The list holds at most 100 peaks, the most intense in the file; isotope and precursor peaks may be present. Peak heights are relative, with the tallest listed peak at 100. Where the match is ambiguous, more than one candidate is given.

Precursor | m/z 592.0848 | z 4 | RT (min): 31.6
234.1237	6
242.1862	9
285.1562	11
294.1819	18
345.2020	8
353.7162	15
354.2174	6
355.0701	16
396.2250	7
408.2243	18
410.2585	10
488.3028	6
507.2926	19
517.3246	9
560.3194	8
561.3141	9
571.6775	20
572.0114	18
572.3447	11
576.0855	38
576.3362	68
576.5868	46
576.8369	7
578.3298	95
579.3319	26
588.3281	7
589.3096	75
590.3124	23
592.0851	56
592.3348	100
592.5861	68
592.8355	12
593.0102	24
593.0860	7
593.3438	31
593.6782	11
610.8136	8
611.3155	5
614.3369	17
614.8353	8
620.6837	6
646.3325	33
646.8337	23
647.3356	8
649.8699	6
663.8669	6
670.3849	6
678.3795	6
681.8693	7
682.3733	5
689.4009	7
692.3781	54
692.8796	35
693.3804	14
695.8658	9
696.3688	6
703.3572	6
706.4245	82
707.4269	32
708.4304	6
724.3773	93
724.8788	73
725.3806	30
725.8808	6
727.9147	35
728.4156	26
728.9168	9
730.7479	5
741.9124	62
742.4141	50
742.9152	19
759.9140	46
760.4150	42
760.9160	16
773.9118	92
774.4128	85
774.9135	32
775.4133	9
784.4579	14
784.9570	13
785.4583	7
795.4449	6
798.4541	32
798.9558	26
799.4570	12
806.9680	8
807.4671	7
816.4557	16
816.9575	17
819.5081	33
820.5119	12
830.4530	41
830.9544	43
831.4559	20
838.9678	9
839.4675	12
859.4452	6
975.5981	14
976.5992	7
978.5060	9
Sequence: FAVRDM[Oxidation]RQTVAVGVIKAVNFK
Estimated confidence: 99%
Precursor error: +0.0 ppm | Share of listed intensity explained: 64% | From protein: Elongation factor 1-alpha 1 (eEF1alpha1, P08736) | Residues: 424-444 | Precursor neutral mass: 2364.310 Da | Order not shown by the fragments: F1-D5, M6-V10, F20-K21
Interpreted peaks:
mz,ion
294.1819,y2
408.2243,y3
507.2926,y4
578.3298,y5
706.4245,y6
353.7162,y6++
819.5081,y7
410.2585,y7++
975.5981,y9
488.3028,y9++
589.3096,b5
610.8136,b10++
646.3325,b11++
695.8658,b12++
724.3773,b13++
773.9118,b14++
830.4530,b15++
689.4009,y6-NH3
345.2020,y6-NH3++
561.3141,a5
576.0855,parent-CH4SO++++
592.0851,parent++++
242.1862,int. IK
285.1562,int. AVN
354.2174,y6++ isotope
576.3362,parent-CH4SO++++ isotope
576.5868,parent-CH4SO++++ 2nd isotope
576.8369,parent-CH4SO++++ 3rd isotope
579.3319,y5 isotope
590.3124,b5 isotope
592.3348,parent++++ isotope
592.5861,parent++++ 2nd isotope
592.8355,parent++++ 3rd isotope
611.3155,b10++ isotope
646.8337,b11++ isotope
647.3356,b11++ 2nd isotope
696.3688,b12++ isotope
707.4269,y6 isotope
708.4304,y6 2nd isotope
724.8788,b13++ isotope
725.3806,b13++ 2nd isotope
725.8808,b13++ 3rd isotope
774.4128,b14++ isotope
774.9135,b14++ 2nd isotope
775.4133,b14++ 3rd isotope
820.5119,y7 isotope
830.9544,b15++ isotope
831.4559,b15++ 2nd isotope
976.5992,y9 isotope

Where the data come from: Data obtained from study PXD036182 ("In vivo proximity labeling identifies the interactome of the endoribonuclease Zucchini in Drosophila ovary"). The specimen is from Drosophila melanogaster. Recorded for this sample: material: ovary; genotype: transgenic Zucchini-TurboID; treatment: bait: Zucchini-TurboID; extract: streptavidin-enriched biotinylated peptides. Enzyme: trypsin. For these measurements the instrument was Orbitrap Eclipse and fragmentation was done by HCD.